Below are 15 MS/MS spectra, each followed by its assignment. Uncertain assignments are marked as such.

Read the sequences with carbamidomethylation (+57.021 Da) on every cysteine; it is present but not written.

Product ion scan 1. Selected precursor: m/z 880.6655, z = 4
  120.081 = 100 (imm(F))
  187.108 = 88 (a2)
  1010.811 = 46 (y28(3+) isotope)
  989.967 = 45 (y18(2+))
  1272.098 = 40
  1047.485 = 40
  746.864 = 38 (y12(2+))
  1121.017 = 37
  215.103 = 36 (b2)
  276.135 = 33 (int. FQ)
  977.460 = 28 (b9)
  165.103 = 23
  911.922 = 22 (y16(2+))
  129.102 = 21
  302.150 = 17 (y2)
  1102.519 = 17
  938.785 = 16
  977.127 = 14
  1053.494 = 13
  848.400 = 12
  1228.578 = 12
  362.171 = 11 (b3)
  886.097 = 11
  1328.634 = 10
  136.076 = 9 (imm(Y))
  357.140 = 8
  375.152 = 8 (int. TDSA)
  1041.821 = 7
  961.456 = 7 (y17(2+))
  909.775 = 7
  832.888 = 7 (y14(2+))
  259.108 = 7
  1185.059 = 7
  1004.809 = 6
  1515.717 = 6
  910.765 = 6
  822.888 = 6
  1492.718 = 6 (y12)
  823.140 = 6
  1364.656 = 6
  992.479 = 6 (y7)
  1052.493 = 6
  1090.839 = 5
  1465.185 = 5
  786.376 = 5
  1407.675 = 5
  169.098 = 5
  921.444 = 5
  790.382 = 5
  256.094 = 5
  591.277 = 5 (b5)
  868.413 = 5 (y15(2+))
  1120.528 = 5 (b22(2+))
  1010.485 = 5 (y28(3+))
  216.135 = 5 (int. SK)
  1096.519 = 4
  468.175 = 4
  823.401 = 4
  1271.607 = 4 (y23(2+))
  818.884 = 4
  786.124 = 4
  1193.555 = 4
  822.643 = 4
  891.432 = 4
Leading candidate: DVFQTDSAISSKFNGVSAGN(deam)GRTGEERYLEPW isolated at M+1 - 90%
Elemental formula: C153H228N42O54
Theoretical neutral mass: 3517.6386 Da

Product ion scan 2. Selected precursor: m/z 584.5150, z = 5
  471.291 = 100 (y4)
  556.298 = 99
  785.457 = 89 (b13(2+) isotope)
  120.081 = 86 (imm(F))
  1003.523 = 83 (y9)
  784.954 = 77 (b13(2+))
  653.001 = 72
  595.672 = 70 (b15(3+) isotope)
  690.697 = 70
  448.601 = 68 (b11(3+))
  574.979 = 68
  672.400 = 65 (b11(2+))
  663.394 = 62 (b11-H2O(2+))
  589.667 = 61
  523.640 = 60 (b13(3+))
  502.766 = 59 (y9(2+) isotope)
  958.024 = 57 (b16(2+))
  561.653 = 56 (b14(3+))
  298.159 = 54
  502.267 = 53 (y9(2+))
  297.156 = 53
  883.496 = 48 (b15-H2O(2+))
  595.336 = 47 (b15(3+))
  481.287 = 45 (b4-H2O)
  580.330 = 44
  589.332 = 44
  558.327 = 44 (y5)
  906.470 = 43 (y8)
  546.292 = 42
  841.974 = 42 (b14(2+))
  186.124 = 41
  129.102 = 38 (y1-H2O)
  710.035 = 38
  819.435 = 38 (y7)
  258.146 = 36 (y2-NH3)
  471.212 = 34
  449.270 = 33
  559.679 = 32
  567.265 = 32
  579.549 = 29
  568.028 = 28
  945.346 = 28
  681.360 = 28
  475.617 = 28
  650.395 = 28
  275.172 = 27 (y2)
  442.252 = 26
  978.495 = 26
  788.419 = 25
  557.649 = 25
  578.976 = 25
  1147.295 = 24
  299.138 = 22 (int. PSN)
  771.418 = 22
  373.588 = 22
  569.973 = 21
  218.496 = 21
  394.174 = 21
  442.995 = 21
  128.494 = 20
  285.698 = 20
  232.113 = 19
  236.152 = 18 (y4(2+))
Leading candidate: DRKVAKRQLFTPQNTMPSNFSPVQK isolated at M+1 - 90%
Elemental formula: C128H209N39O37S
Theoretical neutral mass: 2916.5392 Da

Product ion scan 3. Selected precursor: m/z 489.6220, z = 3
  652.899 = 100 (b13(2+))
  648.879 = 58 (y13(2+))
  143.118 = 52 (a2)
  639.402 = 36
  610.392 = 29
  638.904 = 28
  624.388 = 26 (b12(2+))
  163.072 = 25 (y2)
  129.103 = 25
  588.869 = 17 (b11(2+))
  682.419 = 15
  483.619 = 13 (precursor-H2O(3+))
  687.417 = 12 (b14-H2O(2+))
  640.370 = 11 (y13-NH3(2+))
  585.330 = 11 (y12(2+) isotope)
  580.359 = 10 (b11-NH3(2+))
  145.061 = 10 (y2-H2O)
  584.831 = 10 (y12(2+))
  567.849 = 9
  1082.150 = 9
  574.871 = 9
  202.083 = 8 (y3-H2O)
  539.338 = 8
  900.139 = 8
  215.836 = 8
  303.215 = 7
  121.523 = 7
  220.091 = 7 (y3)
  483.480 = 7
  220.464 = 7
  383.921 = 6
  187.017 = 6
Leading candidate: GIKGRLNRLPAAGSG - 90%
Elemental formula: C62H111N23O18
Theoretical neutral mass: 1465.8477 Da

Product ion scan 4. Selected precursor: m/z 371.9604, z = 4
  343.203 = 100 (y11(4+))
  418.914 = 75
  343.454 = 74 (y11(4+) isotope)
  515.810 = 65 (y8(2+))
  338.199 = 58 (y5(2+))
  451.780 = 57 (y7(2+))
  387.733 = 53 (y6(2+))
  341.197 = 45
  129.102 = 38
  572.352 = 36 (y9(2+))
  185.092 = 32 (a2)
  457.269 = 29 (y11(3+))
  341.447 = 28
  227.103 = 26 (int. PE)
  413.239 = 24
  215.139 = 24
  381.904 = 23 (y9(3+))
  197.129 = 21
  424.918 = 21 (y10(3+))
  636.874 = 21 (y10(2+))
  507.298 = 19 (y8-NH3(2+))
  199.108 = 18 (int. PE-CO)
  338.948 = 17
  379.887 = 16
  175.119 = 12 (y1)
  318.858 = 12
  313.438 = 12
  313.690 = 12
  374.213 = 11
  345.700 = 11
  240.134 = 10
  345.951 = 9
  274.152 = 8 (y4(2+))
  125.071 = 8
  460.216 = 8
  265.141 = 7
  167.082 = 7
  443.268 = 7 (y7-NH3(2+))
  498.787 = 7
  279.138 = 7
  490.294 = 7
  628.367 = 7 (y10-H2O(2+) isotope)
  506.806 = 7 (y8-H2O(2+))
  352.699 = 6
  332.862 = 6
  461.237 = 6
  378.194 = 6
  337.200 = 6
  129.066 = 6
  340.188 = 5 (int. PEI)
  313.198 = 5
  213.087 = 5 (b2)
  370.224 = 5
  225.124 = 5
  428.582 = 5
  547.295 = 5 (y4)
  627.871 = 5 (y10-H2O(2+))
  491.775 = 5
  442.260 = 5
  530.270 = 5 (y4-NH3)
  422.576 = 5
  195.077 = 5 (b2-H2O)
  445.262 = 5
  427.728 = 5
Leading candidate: DPEIQKVKSRER - 99%
Elemental formula: C62H109N21O21
Theoretical neutral mass: 1483.8107 Da

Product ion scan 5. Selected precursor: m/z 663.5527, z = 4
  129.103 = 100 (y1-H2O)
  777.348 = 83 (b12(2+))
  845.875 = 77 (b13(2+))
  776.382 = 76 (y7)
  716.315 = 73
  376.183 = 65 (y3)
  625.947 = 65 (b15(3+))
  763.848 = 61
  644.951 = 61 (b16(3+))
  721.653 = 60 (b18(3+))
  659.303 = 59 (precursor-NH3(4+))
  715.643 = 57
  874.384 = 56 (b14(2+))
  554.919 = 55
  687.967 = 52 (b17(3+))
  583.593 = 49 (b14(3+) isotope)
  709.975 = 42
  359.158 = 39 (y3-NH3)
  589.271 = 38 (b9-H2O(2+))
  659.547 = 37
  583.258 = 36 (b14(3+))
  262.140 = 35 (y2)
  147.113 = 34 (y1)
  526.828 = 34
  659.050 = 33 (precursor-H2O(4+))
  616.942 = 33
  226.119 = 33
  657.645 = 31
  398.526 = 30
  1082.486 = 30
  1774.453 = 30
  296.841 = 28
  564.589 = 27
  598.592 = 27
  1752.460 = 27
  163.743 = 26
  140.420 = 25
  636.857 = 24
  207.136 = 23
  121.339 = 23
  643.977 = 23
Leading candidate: MTRQFQSRCPTCHGQGETINDK - 90%
Elemental formula: C106H171N37O37S3
Theoretical neutral mass: 2650.1799 Da

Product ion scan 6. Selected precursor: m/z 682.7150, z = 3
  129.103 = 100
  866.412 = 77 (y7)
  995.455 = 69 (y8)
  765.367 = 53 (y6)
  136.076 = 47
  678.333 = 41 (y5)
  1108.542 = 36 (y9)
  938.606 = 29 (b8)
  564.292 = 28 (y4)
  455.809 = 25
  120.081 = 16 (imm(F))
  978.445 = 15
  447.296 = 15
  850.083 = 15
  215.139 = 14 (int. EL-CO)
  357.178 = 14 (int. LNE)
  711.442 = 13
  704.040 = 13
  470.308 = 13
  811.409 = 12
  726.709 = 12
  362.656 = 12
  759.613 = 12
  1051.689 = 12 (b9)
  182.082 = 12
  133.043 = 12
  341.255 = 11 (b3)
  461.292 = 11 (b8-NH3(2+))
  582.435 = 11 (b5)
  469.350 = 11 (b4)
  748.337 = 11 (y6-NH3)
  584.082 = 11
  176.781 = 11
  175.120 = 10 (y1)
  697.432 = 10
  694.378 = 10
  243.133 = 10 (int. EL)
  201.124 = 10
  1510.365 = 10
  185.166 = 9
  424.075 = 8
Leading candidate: KIVKLNELLETSNFQNR - 99%
Elemental formula: C90H152N26O28
Theoretical neutral mass: 2045.1269 Da

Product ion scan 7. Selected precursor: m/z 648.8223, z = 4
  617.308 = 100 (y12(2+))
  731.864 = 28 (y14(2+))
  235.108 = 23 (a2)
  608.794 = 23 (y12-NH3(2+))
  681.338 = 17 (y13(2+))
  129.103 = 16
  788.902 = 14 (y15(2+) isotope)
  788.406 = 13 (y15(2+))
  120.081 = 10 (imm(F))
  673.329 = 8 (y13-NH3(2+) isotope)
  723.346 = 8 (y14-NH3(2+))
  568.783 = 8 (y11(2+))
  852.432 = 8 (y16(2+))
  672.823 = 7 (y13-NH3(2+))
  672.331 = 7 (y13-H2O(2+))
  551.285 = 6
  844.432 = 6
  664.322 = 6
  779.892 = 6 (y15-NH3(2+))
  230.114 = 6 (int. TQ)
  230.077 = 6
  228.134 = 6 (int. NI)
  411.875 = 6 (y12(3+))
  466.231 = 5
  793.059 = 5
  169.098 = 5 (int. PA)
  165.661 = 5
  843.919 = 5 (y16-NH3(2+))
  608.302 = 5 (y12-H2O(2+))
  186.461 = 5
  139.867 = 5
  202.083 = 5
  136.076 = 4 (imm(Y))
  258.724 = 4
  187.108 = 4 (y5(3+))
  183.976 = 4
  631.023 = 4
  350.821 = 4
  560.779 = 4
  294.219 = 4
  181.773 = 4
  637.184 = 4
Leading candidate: DFNNINGLQLTQPATQGGYGGRRN isolated at M+1 - 55%; else DFNNIN(deam)GLQLTQPATQGGYGGRRN - 25%; else DFN(deam)NINGLQLTQPATQGGYGGRRN - 5%; else DFNN(deam)INGLQLTQPATQGGYGGRRN - 5%

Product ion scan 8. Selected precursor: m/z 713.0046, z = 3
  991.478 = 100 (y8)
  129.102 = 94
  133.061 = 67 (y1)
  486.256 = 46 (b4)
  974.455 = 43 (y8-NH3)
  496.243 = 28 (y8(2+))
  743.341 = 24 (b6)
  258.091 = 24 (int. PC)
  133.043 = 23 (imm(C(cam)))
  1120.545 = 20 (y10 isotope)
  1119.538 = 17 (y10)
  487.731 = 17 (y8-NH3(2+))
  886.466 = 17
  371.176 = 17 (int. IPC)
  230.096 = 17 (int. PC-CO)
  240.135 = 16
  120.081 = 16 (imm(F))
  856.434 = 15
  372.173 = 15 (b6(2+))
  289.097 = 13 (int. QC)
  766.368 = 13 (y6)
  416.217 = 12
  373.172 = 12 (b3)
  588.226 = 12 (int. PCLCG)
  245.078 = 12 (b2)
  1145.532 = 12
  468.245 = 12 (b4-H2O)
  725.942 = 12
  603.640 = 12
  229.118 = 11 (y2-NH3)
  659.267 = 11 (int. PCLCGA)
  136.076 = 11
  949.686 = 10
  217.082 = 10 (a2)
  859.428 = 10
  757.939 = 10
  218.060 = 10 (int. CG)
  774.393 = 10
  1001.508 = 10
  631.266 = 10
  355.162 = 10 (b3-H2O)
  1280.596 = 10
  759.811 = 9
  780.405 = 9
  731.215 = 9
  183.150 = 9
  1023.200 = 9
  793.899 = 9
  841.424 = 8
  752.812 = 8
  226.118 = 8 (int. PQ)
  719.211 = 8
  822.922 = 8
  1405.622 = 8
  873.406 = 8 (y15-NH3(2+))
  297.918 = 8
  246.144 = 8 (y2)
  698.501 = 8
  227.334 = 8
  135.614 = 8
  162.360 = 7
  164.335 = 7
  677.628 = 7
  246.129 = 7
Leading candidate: DEKIPCLCGAPQCRGFLN isolated at M+2 - 99%
Elemental formula: C89H143N27O28S3
Theoretical neutral mass: 2133.9758 Da

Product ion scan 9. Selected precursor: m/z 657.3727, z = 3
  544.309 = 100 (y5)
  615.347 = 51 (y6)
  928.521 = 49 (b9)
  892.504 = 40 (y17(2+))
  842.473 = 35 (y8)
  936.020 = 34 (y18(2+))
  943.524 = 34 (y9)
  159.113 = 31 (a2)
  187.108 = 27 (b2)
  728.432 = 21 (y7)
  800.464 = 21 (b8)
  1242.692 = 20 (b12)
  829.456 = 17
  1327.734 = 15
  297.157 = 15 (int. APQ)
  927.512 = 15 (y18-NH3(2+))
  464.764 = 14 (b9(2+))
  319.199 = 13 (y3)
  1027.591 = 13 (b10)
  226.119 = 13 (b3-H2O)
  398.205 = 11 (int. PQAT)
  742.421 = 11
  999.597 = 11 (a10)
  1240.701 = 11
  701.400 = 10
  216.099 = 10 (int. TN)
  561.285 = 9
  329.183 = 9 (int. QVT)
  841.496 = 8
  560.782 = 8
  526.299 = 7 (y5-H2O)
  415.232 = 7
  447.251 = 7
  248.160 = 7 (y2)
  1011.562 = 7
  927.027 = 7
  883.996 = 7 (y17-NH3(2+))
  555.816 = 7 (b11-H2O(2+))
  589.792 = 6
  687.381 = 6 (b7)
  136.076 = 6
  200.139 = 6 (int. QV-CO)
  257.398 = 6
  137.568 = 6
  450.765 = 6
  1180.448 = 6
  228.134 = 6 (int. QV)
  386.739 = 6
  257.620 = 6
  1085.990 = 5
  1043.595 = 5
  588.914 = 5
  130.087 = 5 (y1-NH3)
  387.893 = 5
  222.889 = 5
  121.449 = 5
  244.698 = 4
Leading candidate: VSGSTRVIQVTNIAPQATK - 99%
Elemental formula: C84H148N26O28
Theoretical neutral mass: 1969.0956 Da

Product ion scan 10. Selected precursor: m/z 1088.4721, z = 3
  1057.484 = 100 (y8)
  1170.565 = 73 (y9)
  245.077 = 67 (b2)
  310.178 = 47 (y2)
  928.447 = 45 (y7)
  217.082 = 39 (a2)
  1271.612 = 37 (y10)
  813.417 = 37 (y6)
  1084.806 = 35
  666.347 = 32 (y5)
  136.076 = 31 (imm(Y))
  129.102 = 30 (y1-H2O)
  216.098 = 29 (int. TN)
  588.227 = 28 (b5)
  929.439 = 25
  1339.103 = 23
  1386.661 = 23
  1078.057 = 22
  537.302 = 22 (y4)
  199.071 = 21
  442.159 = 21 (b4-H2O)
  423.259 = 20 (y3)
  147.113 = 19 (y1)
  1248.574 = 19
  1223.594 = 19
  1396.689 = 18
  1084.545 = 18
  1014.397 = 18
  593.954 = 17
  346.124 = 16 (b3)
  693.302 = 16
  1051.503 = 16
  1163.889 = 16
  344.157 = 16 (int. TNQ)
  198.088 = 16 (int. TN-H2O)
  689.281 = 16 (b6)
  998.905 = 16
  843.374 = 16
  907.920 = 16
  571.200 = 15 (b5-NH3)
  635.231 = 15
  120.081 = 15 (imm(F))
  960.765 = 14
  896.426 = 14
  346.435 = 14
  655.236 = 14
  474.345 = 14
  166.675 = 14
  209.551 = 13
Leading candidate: DETNQTMNKGQEN(deam)GSENNTIEDFENIYK - 40%; else DETNQTMNKGQENGSENNTIEDFENIYK isolated at M+1 - 25%; else DETNQTMNKGQENGSENN(deam)TIEDFENIYK - 10%; else DETNQTMN(deam)KGQENGSENNTIEDFENIYK - 5%; else none of these - 20%

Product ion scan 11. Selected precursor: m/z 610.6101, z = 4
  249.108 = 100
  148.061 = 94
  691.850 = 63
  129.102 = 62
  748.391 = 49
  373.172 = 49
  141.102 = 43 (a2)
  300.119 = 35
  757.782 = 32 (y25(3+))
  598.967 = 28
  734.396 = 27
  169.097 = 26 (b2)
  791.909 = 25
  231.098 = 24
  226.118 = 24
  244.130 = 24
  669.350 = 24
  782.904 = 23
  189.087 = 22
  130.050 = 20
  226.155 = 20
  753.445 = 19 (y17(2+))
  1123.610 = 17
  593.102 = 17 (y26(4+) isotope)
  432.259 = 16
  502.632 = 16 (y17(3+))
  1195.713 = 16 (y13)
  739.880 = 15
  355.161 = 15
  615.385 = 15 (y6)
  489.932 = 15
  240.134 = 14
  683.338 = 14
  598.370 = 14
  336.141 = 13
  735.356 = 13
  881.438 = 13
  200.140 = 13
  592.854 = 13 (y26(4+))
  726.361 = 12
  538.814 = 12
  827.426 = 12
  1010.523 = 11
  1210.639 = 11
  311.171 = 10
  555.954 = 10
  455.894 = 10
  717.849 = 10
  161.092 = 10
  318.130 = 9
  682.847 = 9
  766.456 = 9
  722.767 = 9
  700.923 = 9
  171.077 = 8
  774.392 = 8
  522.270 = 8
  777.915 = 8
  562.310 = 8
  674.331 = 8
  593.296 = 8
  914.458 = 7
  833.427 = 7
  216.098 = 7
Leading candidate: APPQAKAAAKPAAAPAGGVAKPKVGKS - 60%; else none of these - 40%

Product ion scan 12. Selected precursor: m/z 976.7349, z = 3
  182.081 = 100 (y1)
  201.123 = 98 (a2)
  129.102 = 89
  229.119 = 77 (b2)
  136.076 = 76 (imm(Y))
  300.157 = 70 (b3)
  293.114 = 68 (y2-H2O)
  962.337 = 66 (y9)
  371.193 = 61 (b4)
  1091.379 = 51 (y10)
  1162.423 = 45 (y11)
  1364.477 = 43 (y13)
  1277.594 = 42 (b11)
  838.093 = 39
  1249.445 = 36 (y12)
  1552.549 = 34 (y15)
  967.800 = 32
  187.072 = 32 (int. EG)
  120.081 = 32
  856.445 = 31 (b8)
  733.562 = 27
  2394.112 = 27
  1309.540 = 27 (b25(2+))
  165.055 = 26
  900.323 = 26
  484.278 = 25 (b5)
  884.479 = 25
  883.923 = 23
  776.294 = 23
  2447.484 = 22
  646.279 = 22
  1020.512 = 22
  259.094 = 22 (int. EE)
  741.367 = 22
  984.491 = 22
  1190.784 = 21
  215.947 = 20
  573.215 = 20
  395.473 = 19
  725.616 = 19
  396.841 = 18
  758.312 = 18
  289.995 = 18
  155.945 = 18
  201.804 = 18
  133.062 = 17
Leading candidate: DLAALEKDYEEVGMDSAEGEGEGAEEY, carrying a sodium ion in place of a proton (+21.982 Da) at an undetermined site - 90%

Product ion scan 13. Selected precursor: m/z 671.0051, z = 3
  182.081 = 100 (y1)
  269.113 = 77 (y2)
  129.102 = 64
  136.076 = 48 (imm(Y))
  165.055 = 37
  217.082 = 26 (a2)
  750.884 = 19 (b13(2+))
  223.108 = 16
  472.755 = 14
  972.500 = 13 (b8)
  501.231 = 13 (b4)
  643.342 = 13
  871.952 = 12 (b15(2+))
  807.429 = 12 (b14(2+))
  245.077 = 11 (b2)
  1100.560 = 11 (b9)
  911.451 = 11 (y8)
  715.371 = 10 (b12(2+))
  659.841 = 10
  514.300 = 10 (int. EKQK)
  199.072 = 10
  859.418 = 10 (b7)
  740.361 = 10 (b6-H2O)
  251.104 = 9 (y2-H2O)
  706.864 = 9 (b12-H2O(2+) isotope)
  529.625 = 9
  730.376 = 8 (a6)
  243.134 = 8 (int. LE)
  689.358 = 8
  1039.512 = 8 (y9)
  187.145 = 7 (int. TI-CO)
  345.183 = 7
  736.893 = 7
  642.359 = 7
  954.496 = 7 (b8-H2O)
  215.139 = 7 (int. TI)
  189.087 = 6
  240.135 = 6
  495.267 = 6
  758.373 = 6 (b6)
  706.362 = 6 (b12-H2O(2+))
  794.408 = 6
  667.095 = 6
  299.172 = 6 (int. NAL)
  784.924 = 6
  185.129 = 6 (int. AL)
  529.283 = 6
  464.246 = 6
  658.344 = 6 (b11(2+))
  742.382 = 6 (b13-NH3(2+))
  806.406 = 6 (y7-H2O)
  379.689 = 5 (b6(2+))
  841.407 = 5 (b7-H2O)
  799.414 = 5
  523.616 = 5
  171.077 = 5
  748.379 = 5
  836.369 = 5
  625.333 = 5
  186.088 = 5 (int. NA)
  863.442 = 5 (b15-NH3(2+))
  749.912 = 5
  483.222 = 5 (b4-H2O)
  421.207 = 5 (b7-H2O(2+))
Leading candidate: DEKQKETIQSKNALESY - 99%
Elemental formula: C85H139N23O33
Theoretical neutral mass: 2009.9906 Da

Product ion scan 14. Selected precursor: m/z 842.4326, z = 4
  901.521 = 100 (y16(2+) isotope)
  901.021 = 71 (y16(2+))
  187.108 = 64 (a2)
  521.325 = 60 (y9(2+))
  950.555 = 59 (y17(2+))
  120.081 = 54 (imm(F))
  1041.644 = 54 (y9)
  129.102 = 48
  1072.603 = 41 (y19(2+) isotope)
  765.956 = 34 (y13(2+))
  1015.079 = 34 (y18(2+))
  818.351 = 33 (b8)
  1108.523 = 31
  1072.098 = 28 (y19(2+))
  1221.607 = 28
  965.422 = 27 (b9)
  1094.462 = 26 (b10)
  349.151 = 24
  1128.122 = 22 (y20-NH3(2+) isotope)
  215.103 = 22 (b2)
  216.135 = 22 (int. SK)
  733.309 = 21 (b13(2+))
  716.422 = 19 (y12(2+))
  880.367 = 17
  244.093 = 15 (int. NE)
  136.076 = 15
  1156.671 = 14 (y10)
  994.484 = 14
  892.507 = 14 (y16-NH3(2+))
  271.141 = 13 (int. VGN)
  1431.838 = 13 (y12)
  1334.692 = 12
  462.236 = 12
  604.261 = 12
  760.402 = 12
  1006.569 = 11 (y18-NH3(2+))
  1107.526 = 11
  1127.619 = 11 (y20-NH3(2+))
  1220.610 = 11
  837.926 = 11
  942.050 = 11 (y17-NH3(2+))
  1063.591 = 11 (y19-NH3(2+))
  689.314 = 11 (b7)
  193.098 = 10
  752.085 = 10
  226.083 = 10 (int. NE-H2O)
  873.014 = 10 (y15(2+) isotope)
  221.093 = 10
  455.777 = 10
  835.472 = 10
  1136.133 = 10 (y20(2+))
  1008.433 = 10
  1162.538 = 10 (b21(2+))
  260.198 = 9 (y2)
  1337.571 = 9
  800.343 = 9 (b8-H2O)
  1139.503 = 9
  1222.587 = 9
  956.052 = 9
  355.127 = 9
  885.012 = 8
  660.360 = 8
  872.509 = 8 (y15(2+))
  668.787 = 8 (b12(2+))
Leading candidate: DVSKN(deam)GSEFEQNEVGNVVFKDPIAREKSKL isolated at M+2 - 90%
Elemental formula: C146H234N40O51
Theoretical neutral mass: 3363.6947 Da

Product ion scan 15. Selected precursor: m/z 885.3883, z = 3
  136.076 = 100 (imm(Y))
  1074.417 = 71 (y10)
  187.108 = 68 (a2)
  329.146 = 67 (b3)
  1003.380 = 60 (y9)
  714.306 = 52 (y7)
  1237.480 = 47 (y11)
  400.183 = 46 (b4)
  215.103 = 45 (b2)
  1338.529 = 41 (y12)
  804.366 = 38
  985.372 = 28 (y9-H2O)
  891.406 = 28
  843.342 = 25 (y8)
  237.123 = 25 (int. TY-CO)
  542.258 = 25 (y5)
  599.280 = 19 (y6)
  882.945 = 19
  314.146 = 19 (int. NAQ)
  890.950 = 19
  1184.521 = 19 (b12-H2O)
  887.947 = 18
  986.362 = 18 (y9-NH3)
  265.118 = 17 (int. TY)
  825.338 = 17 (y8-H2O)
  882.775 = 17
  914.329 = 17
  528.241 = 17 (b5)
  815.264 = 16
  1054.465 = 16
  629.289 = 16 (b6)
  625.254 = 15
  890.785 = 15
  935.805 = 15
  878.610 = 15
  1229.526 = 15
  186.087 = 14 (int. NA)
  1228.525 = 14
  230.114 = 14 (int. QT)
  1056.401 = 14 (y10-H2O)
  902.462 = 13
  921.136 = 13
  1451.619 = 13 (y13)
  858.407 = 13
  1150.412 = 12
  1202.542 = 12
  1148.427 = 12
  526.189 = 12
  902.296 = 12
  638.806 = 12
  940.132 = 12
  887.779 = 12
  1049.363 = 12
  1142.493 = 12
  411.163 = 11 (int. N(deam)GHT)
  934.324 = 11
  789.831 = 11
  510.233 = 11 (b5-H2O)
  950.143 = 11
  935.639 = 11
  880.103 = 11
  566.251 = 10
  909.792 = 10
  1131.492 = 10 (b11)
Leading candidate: DVNAQTQTGDTALTYACEN(deam)GHTDVA isolated at M+1 - 90%
Elemental formula: C107H165N31O46S
Theoretical neutral mass: 2652.1246 Da

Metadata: Origin (species): Trichoplusia ni. Experimental condition: strain: High Five cells; material: purified recombinant human UBR4/KCMF1/CALM1 complex with copurified insect proteins; extract: HisTrap affinity and size-exclusion purification. Digested with Asp-N. Spectra were recorded on Orbitrap Exploris 480 using HCD fragmentation.